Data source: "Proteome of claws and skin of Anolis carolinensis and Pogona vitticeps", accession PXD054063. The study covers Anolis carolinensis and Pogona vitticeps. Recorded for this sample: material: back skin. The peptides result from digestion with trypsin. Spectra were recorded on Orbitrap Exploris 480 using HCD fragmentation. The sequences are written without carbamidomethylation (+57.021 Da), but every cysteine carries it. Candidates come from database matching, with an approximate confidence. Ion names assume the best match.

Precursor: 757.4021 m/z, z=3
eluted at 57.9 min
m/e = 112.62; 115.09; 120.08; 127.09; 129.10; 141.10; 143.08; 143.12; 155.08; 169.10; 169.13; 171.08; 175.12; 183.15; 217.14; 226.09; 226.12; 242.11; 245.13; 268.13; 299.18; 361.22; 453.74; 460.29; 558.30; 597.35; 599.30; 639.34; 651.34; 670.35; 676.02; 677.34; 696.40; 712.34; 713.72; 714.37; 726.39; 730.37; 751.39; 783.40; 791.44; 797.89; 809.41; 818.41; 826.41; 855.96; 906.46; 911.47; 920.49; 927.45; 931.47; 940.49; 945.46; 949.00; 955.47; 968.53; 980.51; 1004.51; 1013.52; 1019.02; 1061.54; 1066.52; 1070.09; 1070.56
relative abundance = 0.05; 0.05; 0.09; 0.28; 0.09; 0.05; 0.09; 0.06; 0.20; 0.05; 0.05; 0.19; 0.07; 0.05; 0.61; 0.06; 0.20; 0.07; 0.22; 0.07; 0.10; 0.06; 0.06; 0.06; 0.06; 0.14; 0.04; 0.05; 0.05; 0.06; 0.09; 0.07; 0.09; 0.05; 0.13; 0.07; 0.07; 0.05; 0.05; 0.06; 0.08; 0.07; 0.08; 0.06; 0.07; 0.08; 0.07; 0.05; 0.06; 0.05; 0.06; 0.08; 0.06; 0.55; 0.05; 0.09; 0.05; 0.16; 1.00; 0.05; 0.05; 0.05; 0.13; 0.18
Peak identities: 175.12 (y(1) +R) | 361.22 (y(3) +SV) | 460.29 (y(4) +V) | 597.35 (y(5) +H) | 299.18 (y(5)^2) | 696.40 (y(6) +V) | 968.53 (y(9) +GSQ) | 791.44 (y(15)^2) | 855.96 (y(16)^2 +E) | 920.49 (y(17)^2 +E) | 949.00 (y(18)^2 +G) | 1013.52 (y(19)^2 +E) | 676.02 (y(19)^3) | 713.72 (y(20)^3 +L) | 245.13 (b(2) +ML) | 955.47 (b(18)^2) | 911.47 (y(17)-18^2) | 940.49 (y(18)-17^2) | 1004.51 (y(19)-18^2) | 1061.54 (y(20)-17^2) | 217.14 (a(2)) | 751.39 (parent-18^3)
Best candidate: MLEGEESRLSGLGSQVHVSVR, probability 90%
Elemental formula: C94H160N30O33S
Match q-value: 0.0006
Observed mass: 2269.184 Da